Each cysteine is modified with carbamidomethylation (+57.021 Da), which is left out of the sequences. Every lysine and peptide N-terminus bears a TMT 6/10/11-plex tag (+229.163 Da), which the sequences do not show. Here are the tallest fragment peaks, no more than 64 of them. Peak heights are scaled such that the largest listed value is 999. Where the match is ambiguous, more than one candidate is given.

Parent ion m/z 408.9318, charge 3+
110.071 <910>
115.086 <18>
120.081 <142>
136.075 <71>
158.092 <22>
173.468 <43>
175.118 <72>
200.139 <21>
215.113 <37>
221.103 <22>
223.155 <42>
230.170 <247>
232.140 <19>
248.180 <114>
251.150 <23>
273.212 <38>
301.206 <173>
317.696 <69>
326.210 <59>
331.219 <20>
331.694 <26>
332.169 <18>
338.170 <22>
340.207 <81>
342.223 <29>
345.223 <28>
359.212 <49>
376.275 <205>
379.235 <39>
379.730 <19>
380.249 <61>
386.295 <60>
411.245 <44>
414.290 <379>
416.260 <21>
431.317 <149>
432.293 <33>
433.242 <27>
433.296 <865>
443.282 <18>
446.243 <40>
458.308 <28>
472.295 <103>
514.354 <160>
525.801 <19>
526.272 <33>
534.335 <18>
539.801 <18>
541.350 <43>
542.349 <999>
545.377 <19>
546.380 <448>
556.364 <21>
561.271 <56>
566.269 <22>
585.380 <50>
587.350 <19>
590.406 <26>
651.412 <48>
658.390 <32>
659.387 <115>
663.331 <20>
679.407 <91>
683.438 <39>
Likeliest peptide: ALQHLGK (99%)
Mods: only the fixed ones
Precursor mass error: -1.6 ppm
Explained intensity: 71%
Bonds covered: 6 of 6
Source protein: DNA/RNA-binding protein Alba-like domain-containing protein (CTHT_0045920, G0S9H6)
Measured neutral mass: 1223.774 Da
Fragment assignments:
110.071 <910> [imm. H]
115.086 <18> [?]
120.081 <142> [?]
136.075 <71> [?]
158.092 <22> [?]
173.468 <43> [?]
175.118 <72> [?]
200.139 <21> [?]
215.113 <37> [?]
221.103 <22> [?]
223.155 <42> [int(HL-CO)]
230.170 <247> [whole tag]
232.140 <19> [?]
248.180 <114> [?]
251.150 <23> [int(HL)]
273.212 <38> [a1+]
301.206 <173> [b1+]
317.696 <69> [?]
326.210 <59> [?]
331.219 <20> [?]
331.694 <26> [b4-NH3++]
332.169 <18> [?]
338.170 <22> [?]
340.207 <81> [b4++]
342.223 <29> [y4++]
345.223 <28> [?]
359.212 <49> [?]
376.275 <205> [y1+]
379.235 <39> [?]
379.730 <19> [?]
380.249 <61> [?]
386.295 <60> [a2+]
411.245 <44> [?]
414.290 <379> [b2+]
416.260 <21> [?]
431.317 <149> [?]
432.293 <33> [?]
433.242 <27> [?]
433.296 <865> [y2+]
443.282 <18> [?]
446.243 <40> [?]
458.308 <28> [?]
472.295 <103> [?]
514.354 <160> [a3+]
525.801 <19> [?]
526.272 <33> [?]
534.335 <18> [?]
539.801 <18> [?]
541.350 <43> [?]
542.349 <999> [b3+]
545.377 <19> [?]
546.380 <448> [y3+]
556.364 <21> [?]
561.271 <56> [?]
566.269 <22> [?]
585.380 <50> [?]
587.350 <19> [?]
590.406 <26> [?]
651.412 <48> [a4+]
658.390 <32> [?]
659.387 <115> [?]
663.331 <20> [?]
679.407 <91> [b4+]
683.438 <39> [y4+]

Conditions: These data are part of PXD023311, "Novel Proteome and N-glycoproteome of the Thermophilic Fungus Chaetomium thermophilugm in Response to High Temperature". Organism of origin: Thermochaetoides thermophila. Sample details: strain: CGMCC 3.17990; material: mycelium; medium: CCM medium; time: 3 days growth; temperature: 30, 50 and 55 °C mixed in one TMT set; fraction: 4. Digestion protease: trypsin. Spectra were recorded on Q Exactive Plus using HCD fragmentation.